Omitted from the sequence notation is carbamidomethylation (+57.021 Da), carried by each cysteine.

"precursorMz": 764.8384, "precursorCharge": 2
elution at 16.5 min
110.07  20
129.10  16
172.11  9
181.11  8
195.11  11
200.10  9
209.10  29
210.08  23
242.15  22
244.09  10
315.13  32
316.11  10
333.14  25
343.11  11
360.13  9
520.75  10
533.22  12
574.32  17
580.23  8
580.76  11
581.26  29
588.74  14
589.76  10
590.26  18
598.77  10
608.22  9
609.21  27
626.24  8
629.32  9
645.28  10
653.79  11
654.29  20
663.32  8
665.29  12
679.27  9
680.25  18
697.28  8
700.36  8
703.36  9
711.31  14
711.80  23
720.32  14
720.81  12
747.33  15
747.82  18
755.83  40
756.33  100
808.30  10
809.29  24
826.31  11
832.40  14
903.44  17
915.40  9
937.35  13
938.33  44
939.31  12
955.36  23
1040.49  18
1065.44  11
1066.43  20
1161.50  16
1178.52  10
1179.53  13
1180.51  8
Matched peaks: 110.07 imm H, 172.11 a2, 181.11 internal HA-CO, 200.10 b2, 209.10 internal HA, 242.15 internal LQ, 244.09 internal QD, 315.13 y3-H2O, 316.11 y3-NH3, 333.14 y3, 343.11 b3-NH3, 360.13 b3, 520.75 y9++, 533.22 b9-H2O++, 574.32 y5, 589.76 b10-H2O++, 590.26 b10-NH3++, 598.77 b10++, 608.22 b5-H2O, 609.21 b5-NH3, 626.24 b5, 653.79 b11-H2O++, 654.29 b11-NH3++, 665.29 y11++, 679.27 b6-H2O, 680.25 b6-NH3, 703.36 y6, 711.31 b12-H2O++, 711.80 b12-NH3++, 720.32 b12++, 755.83 p-H2O++, 756.33 p-NH3++, 808.30 b7-H2O, 809.29 b7-NH3, 826.31 b7, 832.40 y7, 903.44 y8, 937.35 b8-H2O, 938.33 b8-NH3, 955.36 b8, 1040.49 y9, 1065.44 b9-H2O, 1066.43 b9-NH3, 1178.52 b10-H2O, 1179.53 b10-H2O isotope
Ranking:
#1 QACEHAEEKLQDA - almost certain, 99%
Precursor error: -0.1 ppm | Explained intensity: 77% | Cleavages seen: 9 of 12 | Protein match: Microneme protein MIC11 (TGGT1_204530, A0A125YJF7) | Protein's organism: Toxoplasma gondii | Order not shown by the fragments: Q1-A2, K9-L10, Q11-D12

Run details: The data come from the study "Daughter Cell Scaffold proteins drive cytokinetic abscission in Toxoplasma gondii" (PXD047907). The sample is from Toxoplasma gondii GT1. The sample: material: tachyzoites. Proteins were digested with trypsin. Spectra were acquired on Q Exactive.